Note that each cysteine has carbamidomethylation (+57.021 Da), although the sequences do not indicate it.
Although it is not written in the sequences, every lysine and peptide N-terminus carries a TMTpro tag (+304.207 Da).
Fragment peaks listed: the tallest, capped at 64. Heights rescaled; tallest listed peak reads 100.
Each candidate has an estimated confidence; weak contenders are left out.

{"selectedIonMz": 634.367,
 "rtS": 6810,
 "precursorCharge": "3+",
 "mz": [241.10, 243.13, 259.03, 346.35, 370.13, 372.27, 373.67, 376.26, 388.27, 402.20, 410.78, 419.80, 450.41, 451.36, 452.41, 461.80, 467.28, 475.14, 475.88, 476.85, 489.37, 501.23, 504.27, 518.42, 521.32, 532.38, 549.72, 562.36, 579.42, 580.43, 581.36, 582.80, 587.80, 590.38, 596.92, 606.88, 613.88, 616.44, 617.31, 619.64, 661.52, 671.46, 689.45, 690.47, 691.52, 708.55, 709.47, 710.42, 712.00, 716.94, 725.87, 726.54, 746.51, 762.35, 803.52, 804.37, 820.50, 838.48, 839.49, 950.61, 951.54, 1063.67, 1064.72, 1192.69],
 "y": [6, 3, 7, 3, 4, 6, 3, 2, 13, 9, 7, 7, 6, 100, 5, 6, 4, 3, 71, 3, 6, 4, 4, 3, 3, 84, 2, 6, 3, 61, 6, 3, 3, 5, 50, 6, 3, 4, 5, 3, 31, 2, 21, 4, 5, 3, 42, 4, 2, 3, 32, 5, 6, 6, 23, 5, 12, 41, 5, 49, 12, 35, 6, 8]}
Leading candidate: ALTVGGFIEEEK, confident
Modified residues: only the fixed ones; Explained intensity: 85%; Cleavages seen: 11 of 11; Precursor neutral mass: 1900.079 Da; Order not fixed by the main ion series: none
Peaks accounted for: b1 (376.26), b6²⁺ (402.20), y4²⁺ (419.80), y1 (451.36), y1+i (452.41), b7²⁺ (475.88), b2 (489.37), b8²⁺ (532.38), y2 (580.43), y2+i (581.36), b3 (590.38), b9²⁺ (596.92), y8²⁺ (606.88), b10²⁺ (661.52), b4-H2O (671.46), b4 (689.45), b4+i (690.47), y3-H2O (691.52), y3 (709.47), y3+i (710.42), b11-H2O²⁺ (716.94), b11²⁺ (725.87), b5 (746.51), b6 (803.52), b6+i (804.37), y4-H2O (820.50), y4 (838.48), y4+i (839.49), b7 (950.61), y5 (951.54), b8 (1063.67), b8+i (1064.72), b9 (1192.69)

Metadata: Taxonomy: Homo sapiens. Recorded for this sample: strain: HEK293T; material: cell lysate, soluble fraction after heating; treatment: thermal gradient 42-62 °C (PISA); fraction: 3. Digestion was done with trypsin. Which instrument and fragmentation? Orbitrap Eclipse and CID. Fragment tolerance: 0.5 m/z.